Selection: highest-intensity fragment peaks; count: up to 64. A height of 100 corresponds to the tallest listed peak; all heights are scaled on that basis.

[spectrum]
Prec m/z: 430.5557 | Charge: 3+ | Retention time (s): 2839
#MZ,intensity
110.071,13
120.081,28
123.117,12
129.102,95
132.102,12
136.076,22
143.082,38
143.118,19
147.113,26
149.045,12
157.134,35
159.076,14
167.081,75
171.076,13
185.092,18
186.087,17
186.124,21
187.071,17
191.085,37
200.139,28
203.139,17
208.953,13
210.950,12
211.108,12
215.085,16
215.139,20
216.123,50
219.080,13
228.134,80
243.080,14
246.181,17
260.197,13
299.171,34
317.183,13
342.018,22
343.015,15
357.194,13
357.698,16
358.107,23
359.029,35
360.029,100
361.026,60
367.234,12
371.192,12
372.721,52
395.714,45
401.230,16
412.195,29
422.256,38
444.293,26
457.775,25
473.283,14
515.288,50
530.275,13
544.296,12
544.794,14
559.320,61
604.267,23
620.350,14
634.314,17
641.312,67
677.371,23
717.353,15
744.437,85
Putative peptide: EMDAVGKDGRVI
ID confidence: 99%
Chemical formula: C53H92N16O19S; Mass error: +0.6 ppm; Share of listed intensity explained: 26%; Protein: Carbamoyl-phosphate synthase [ammonia], mitochondrial (CPS1, P31327)
Identified fragments: 132.102 is y1, 228.134 is int(AVG), 243.080 is b2-H2O, 358.107 is b3-H2O, 372.721 is y7²⁺, 422.256 is y8²⁺, 444.293 is y4, 457.775 is y9²⁺, 515.288 is y10²⁺, 559.320 is y5, 744.437 is y7

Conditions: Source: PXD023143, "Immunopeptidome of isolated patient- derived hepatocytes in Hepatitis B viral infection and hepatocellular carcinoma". organism=Homo sapiens. Sample details: extract: HLA-I bound peptides (immunoprecipitation). Proteolytic digestion was not part of the sample preparation. Instrument used: Orbitrap Fusion Lumos. Fragmentation used: HCD.